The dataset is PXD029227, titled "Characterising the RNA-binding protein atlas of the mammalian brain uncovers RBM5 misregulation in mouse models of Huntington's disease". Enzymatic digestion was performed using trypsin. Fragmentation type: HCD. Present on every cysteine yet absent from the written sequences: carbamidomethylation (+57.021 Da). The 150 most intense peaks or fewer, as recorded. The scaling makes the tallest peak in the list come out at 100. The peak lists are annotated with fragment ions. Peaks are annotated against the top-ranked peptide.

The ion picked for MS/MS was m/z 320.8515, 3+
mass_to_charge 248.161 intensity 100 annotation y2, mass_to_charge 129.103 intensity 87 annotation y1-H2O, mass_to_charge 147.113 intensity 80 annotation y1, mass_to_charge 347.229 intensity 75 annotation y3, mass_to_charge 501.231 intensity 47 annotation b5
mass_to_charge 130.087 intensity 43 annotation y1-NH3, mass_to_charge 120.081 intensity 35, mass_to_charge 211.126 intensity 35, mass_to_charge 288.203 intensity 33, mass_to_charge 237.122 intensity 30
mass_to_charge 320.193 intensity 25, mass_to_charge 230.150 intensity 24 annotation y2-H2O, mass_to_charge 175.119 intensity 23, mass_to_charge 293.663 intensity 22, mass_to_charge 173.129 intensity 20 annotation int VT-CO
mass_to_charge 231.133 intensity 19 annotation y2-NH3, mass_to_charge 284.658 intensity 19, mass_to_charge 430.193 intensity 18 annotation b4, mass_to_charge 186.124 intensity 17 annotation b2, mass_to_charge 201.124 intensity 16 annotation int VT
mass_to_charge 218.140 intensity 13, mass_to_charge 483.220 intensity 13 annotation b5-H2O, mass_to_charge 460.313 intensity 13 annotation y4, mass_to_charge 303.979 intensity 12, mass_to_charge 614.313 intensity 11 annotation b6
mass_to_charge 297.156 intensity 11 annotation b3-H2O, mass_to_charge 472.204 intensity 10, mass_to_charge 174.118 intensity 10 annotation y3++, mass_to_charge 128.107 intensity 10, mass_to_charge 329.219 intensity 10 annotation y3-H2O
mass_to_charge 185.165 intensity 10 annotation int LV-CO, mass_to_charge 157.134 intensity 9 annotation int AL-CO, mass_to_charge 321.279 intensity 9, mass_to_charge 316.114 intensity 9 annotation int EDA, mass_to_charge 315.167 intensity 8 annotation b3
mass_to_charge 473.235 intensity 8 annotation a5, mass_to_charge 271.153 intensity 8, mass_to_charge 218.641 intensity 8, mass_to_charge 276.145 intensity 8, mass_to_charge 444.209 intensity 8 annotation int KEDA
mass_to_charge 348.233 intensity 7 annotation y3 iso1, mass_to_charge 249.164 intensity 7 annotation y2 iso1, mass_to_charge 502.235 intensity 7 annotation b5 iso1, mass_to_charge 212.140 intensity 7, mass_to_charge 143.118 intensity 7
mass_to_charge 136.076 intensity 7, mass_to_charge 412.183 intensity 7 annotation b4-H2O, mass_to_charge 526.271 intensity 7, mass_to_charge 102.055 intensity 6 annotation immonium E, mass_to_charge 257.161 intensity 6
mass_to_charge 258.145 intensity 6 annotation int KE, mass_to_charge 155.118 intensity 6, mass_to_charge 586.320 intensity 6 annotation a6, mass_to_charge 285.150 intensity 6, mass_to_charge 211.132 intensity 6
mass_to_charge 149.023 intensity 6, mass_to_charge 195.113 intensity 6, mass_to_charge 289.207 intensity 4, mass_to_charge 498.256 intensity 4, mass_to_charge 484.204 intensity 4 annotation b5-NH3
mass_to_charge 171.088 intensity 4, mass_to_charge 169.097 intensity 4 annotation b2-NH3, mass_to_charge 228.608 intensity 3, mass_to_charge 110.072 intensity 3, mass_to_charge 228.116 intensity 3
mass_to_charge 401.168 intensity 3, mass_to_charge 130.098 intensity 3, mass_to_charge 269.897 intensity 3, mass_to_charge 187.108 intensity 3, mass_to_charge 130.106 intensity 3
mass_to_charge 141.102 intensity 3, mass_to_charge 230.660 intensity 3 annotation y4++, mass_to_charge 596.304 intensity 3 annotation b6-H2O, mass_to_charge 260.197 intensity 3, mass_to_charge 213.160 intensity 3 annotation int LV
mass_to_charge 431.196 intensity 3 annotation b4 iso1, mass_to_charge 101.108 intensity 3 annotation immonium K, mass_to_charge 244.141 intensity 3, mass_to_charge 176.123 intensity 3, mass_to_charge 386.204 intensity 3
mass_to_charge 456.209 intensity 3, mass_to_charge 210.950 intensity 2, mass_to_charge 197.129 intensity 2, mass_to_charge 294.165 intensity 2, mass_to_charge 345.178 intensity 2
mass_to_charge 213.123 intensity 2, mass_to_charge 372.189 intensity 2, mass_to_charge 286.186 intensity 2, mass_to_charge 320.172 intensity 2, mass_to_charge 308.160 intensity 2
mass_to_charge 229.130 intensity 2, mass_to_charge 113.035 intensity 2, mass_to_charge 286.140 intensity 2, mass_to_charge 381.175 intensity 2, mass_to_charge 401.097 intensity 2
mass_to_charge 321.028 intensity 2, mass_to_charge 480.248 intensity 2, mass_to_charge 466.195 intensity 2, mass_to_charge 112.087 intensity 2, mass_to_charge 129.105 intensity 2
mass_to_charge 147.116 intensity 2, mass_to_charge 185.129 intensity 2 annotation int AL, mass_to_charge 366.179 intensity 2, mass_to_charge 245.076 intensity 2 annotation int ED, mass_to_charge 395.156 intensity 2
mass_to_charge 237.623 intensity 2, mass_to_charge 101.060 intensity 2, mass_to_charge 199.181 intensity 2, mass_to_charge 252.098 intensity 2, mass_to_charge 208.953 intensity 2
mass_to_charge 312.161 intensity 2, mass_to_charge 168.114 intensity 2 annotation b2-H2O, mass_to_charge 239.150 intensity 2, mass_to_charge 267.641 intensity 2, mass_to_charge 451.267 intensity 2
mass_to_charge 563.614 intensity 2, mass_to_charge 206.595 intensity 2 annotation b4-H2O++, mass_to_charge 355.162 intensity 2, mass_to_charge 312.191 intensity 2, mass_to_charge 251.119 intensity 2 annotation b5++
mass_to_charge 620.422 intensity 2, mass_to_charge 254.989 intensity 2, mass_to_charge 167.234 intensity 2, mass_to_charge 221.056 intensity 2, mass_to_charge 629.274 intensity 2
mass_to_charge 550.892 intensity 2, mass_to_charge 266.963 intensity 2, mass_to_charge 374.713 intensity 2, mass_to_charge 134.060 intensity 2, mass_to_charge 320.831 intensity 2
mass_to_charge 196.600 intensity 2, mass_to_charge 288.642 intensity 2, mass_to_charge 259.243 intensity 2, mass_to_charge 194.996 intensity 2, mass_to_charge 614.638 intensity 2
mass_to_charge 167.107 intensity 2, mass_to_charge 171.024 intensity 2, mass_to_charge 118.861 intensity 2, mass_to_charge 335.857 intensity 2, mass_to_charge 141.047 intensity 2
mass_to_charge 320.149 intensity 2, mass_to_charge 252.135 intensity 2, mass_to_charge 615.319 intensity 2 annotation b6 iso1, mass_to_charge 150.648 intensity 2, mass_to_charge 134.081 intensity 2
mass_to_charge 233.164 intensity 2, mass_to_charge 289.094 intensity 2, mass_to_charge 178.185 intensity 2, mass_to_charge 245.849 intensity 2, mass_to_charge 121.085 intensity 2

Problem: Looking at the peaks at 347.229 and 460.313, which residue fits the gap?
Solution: Delta = 113.084; match: leucine or isoleucine (L/I) (residue mass 113.084).

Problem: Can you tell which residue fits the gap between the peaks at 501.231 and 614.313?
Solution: A residue mass of 113.084, that of leucine or isoleucine (L/I), matches the observed gap of 113.082.

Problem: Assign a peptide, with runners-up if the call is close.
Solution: GKEDALVTK
Match confidence: confident

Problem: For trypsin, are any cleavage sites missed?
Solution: Count: 1. Location: after K2.

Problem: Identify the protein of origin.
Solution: rRNA 2'-O-methyltransferase fibrillarin (Fbl, P35550), residues 107 to 115.